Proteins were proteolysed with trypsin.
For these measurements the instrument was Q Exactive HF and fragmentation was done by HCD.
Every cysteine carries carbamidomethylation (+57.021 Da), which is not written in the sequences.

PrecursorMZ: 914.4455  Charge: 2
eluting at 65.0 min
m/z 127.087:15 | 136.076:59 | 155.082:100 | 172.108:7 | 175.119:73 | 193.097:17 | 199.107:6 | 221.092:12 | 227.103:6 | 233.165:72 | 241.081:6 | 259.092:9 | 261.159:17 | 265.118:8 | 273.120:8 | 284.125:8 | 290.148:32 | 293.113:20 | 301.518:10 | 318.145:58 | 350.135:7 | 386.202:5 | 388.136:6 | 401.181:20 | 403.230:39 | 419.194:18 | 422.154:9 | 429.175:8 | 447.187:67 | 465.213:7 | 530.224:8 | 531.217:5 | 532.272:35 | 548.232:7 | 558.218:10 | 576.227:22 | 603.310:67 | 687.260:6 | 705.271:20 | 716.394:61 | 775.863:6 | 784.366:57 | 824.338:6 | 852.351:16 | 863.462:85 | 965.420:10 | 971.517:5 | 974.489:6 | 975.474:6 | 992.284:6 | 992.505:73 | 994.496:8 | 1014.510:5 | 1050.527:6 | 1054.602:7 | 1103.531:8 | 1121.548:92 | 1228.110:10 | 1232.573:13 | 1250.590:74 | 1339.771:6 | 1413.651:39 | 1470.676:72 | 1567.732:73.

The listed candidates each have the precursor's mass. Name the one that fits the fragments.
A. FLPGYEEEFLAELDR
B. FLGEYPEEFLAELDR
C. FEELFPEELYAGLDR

Best fit: A
b and y ions matched: 16 for A, 13 for B and 3 for C.

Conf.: 99%
Marked peaks: 127.087 internal-PG-CO | 136.076 Imm-Y | 155.082 internal-PG | 175.119 y1 | 193.097 internal-GY-CO | 221.092 internal-GY | 233.165 a2 | 241.081 internal-EE-H2O | 259.092 internal-EE | 261.159 b2 | 265.118 internal-YE-CO | 273.120 y2-NH3 | 290.148 y2 | 293.113 internal-YE | 318.145 internal-PGY | 350.135 internal-GYE | 386.202 y3-NH3 | 388.136 internal-EEE | 403.230 y3 | 422.154 internal-YEE | 447.187 internal-PGYE | 532.272 y4 | 576.227 internal-PGYEE | 603.310 y5 | 705.271 internal-PGYEEE | 716.394 y6 | 784.366 y13++ | 863.462 y7 | 965.420 b8 | 974.489 y8-H2O | 975.474 y8-NH3 | 992.505 y8 | 1103.531 y9-H2O | 1121.548 y9 | 1232.573 y10-H2O | 1250.590 y10 | 1413.651 y11 | 1470.676 y12 | 1567.732 y13